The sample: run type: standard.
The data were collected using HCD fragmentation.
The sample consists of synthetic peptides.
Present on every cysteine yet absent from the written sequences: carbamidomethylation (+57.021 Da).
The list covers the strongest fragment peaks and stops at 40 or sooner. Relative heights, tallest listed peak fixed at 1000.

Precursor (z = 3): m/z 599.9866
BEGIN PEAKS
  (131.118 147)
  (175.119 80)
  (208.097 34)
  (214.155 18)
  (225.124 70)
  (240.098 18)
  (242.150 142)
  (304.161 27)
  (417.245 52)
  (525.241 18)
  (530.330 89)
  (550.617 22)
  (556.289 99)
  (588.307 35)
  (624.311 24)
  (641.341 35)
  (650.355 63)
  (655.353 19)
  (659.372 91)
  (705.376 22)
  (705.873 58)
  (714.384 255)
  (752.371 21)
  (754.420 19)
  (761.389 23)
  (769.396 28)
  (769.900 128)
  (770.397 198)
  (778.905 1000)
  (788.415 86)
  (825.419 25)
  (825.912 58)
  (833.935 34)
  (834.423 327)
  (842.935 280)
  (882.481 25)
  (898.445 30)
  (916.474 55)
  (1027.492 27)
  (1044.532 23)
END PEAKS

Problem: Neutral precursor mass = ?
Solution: The calculation (m/z − 1.00728) × 3 returns 1796.938 Da.

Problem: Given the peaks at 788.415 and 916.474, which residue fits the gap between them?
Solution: Spacing 128.059 -> glutamine (Q), residue mass 128.059.

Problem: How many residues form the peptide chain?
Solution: 14 residues long.

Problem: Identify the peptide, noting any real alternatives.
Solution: LQEQRVQQEELLER - 0.99

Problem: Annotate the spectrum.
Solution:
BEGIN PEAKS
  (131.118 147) unknown
  (175.119 80) y1
  (208.097 34) unknown
  (214.155 18) a2
  (225.124 70) b2-NH3
  (240.098 18) unknown
  (242.150 142) b2
  (304.161 27) y2
  (417.245 52) y3
  (525.241 18) unknown
  (530.330 89) y4
  (550.617 22) unknown
  (556.289 99) unknown
  (588.307 35) unknown
  (624.311 24) unknown
  (641.341 35) unknown
  (650.355 63) y10++
  (655.353 19) b5
  (659.372 91) y5
  (705.376 22) y11-H2O++
  (705.873 58) y11-NH3++
  (714.384 255) y11++
  (752.371 21) unknown
  (754.420 19) b6
  (761.389 23) unknown
  (769.396 28) unknown
  (769.900 128) y12-H2O++
  (770.397 198) y6-H2O
  (778.905 1000) y12++
  (788.415 86) y6
  (825.419 25) unknown
  (825.912 58) unknown
  (833.935 34) y13-H2O++
  (834.423 327) y13-NH3++
  (842.935 280) y13++
  (882.481 25) b7
  (898.445 30) unknown
  (916.474 55) y7
  (1027.492 27) unknown
  (1044.532 23) y8
END PEAKS